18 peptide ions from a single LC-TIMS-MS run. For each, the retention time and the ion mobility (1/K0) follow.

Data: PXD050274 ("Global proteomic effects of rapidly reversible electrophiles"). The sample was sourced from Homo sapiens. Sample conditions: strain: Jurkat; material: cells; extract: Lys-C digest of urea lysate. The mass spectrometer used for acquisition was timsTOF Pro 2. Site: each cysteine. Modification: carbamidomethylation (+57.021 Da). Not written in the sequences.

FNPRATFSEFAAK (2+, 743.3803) RT 32.3 min; 1/K0 = 1.008
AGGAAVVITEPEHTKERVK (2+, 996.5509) RT 19.7 min; 1/K0 = 1.187
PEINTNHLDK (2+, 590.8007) RT 18.5 min; 1/K0 = 0.864
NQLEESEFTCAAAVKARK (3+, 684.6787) RT 24.9 min; 1/K0 = 0.901
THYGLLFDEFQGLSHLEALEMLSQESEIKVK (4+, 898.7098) RT 49.2 min; 1/K0 = 1.088
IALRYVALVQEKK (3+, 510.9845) RT 29.0 min; 1/K0 = 0.799
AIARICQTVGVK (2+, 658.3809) RT 23.3 min; 1/K0 = 0.947
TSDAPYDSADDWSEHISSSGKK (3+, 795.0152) RT 26.6 min; 1/K0 = 0.939
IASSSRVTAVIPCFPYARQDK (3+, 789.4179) RT 32.6 min; 1/K0 = 0.963
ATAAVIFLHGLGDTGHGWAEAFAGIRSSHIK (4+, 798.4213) RT 42.4 min; 1/K0 = 1.020
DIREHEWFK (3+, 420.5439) RT 26.0 min; 1/K0 = 0.713
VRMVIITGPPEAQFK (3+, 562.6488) RT 34.0 min; 1/K0 = 0.745
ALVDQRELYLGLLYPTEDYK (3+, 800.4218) RT 44.0 min; 1/K0 = 1.033
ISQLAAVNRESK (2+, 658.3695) RT 19.7 min; 1/K0 = 0.959
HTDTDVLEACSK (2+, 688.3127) RT 20.5 min; 1/K0 = 0.950
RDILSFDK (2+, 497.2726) RT 27.7 min; 1/K0 = 0.818
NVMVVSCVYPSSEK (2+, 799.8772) RT 30.7 min; 1/K0 = 1.023
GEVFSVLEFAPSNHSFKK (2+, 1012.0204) RT 36.7 min; 1/K0 = 1.197